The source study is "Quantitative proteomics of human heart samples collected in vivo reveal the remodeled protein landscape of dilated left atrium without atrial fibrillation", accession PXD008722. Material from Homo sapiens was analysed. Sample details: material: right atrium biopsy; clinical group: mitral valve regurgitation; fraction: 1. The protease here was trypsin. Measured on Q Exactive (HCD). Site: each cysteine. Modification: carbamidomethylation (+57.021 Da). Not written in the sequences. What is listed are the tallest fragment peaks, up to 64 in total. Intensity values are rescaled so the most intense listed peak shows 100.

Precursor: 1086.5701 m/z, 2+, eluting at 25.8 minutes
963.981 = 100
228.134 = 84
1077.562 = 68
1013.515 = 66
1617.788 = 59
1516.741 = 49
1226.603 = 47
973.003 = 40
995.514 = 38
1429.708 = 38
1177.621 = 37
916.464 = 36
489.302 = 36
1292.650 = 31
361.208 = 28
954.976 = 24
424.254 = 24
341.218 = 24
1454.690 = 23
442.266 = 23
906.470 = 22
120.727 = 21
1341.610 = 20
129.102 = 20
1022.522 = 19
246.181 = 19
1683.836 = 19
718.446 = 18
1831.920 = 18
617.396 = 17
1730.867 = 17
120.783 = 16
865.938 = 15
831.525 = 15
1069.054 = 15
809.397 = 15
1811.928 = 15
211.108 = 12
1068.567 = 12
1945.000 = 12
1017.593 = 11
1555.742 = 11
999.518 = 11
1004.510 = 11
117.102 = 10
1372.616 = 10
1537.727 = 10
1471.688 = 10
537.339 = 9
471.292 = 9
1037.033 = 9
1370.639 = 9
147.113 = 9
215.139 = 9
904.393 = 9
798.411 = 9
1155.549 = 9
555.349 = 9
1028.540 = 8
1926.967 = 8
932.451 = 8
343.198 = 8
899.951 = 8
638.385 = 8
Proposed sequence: VQITLTSHDCGELTKKDVK [very high]
Modified residues: only the fixed ones; Monoisotopic mass: 2171.1256 Da; Error: +0.0 ppm; Backbone bonds with an ion: 17 of 18; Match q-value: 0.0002; Protein match: Pterin-4-alpha-carbinolamine dehydratase 2 (PCBD2, Q9H0N5); Location: 100-118; Organism: Homo sapiens; Neutral mass: 2171.126 Da; Residues whose order the peaks leave open: G11-E12
Peak annotations:
147.113  y1
246.181  y2
361.208  y3
489.302  y4
617.396  y5
718.446  y6
831.525  y7
1017.593  y9
1177.621  y10
1292.650  y11
1429.708  y12
1516.741  y13
1617.788  y14
809.397  y14²⁺
1730.867  y15
865.938  y15²⁺
1831.920  y16
916.464  y16²⁺
1945.000  y17
973.003  y17²⁺
1037.033  y18²⁺
228.134  b2
341.218  b3
442.266  b4
555.349  b5
995.514  b9
1155.549  b10
1341.610  b12
1454.690  b13
1555.742  b14
1683.836  b15
1811.928  b16
906.470  b16²⁺
1926.967  b17
963.981  b17²⁺
1013.515  b18²⁺
129.102  y1-H2O
343.198  y3-H2O
471.292  y4-H2O
211.108  b2-NH3
424.254  b4-H2O
537.339  b5-H2O
638.385  b6-H2O
1537.727  b14-H2O
954.976  b17-H2O²⁺
1004.510  b18-H2O²⁺
1077.562  precursor-H2O²⁺
215.139  int(IT)